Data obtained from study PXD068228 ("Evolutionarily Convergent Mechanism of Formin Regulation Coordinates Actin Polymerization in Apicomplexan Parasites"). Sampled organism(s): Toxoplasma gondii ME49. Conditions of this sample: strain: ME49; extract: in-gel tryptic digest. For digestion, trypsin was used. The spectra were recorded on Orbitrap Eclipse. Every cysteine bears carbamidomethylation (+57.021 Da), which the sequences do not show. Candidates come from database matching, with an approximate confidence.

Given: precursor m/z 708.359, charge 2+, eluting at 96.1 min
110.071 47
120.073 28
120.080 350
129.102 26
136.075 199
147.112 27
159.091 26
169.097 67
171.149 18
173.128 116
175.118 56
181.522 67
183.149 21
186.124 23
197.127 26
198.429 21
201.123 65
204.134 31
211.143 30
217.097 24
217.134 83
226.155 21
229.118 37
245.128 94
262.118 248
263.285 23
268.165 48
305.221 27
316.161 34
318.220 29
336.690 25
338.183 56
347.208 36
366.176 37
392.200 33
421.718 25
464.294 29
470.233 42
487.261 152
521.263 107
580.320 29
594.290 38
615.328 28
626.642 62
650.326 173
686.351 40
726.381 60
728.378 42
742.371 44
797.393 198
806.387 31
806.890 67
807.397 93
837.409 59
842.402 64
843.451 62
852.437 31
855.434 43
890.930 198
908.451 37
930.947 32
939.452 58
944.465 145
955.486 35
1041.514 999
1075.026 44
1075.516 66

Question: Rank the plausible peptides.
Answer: GGFLPFFYPSQR
Estimated confidence: 99%

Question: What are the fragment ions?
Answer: imm. F = 120.08, imm. Y = 136.08, y1 = 175.12, internal LP-CO = 183.15, internal LP = 211.14, internal PF-CO = 217.13, internal PF = 245.13, b3 = 262.12, y4-NH3 = 470.23, y4 = 487.26, y8²⁺ = 521.26, y5 = 650.33, y6 = 797.39, y7 = 944.47, y8 = 1041.51

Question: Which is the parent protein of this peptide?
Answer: Cell-cycle-associated protein kinase CLK, putative (TGME49_224480, S8F0F6), residues 1220 to 1231.

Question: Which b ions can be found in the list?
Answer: b3.

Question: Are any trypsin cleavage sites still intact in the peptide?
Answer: None present.

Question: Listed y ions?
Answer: y1, y4, y5, y6, y7 and y8.